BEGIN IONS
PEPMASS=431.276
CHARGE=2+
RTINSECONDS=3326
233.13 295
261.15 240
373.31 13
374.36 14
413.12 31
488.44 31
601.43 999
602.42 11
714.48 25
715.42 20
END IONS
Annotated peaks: 601.43 y5 | 233.13 a2 | 261.15 y2 or b2 | 488.44 b4 | 714.48 b6 | 602.42 y5 M+1
Peptide call: LFVKILE
Match confidence: 30%
Not ruled out: LFVKLLE, probability 30%; IFVKLLE, probability 30%; FILDLLK, probability 5%
Measured neutral mass: 860.537 Da

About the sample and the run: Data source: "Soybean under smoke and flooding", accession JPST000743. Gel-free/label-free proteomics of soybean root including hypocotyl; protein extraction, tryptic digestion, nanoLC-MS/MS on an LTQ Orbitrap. Conditions of this sample: organism: Glycine max. Protein digestion was performed with trypsin. The measurements were made on LTQ Orbitrap. Expect fragment mass errors of up to 0.5 m/z.